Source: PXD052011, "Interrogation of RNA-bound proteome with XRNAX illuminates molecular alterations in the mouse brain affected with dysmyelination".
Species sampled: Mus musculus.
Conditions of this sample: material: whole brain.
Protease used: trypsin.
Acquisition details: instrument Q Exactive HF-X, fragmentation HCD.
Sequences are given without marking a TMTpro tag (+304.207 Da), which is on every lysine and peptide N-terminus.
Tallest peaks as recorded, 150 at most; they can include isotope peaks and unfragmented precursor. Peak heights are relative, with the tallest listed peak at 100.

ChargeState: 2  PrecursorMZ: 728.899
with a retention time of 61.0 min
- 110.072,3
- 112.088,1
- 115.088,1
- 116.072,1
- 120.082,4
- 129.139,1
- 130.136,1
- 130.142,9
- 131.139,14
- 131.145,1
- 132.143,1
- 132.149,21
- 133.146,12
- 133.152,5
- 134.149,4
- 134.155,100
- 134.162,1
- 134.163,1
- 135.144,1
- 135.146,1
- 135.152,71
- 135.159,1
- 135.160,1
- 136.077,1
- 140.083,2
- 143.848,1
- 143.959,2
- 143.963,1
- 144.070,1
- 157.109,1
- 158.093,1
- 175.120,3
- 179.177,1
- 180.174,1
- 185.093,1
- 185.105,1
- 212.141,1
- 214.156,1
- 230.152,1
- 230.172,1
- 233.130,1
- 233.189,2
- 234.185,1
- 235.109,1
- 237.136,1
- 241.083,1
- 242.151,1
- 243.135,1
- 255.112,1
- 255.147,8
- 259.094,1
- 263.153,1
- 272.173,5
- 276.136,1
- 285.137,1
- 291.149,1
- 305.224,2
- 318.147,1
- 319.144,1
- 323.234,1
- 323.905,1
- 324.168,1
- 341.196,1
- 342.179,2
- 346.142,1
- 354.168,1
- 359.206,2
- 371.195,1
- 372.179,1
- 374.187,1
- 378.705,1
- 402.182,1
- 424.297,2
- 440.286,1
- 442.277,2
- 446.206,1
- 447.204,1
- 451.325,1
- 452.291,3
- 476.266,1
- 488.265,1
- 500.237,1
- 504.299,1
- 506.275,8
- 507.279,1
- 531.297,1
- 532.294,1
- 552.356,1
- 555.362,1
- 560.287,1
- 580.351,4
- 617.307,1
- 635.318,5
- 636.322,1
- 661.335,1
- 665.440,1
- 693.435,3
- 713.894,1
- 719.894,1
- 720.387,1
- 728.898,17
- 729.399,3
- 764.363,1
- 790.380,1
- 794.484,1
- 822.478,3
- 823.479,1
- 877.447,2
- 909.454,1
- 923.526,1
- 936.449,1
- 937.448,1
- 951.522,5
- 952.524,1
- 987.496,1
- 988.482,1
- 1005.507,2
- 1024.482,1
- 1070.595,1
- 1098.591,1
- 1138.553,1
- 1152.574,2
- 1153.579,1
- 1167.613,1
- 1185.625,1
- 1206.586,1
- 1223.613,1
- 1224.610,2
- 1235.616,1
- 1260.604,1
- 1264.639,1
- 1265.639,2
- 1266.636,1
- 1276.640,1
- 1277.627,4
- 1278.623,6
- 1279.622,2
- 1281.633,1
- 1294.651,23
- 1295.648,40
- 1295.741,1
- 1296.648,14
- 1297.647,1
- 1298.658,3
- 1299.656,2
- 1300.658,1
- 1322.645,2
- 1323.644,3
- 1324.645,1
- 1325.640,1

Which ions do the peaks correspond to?
y1 +R at 175.120, y2 +P at 272.173, y3 +S at 359.206, y4 +F at 506.275, y5 +E at 635.318, y6 +E at 764.363, y7 +L at 877.447, y8 +Q at 1005.507, b1 +F at 452.291, b2 +Q at 580.351, b3 +L at 693.435, b4 +E at 822.478, b5 +E at 951.522, b6 +F at 1098.591, b7 +S at 1185.625, y1-18 at 157.109, y1-17 at 158.093, y2-17 at 255.147, y3-18 at 341.196, y3-17 at 342.179, y4-18 at 488.265, y5-18 at 617.307, y8-18 at 987.496, y8-17 at 988.482, b7-18 at 1167.613, b8-17 at 1265.639, a2 at 552.356, a3 at 665.440, a4 at 794.484, a5 at 923.526, a6 at 1070.595, p-18^2+ at 719.894, p-17^2+ at 720.387, p^2+ at 728.898, internal-LEE-18 at 354.168, internal-QLE at 371.195, internal-LEE at 372.179, internal-QLEE at 500.237, imm R-17 at 112.088, imm F at 120.082, reporter at 129.139, reporter at 130.136, reporter at 130.142, reporter at 131.139, reporter at 131.145, reporter at 132.143, reporter at 132.149, reporter at 133.146, reporter at 133.152, reporter at 134.149, reporter at 134.155, reporter at 135.144, reporter at 135.146, reporter at 135.152, reporter at 135.159, reporter at 135.160, y4 isotope at 507.279, y5 isotope at 636.322, p^2+ isotope at 729.399, b4 isotope at 823.479, b5 isotope at 952.524, b8-17 isotope at 1266.636

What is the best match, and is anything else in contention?
FQLEEFSPR
Match confidence: 99%
Also possible: -

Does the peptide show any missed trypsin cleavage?
No site was missed.

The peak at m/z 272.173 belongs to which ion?
The peak at m/z 272.173 comes from y2, that is, the last 2 residues (PR), charge 1+.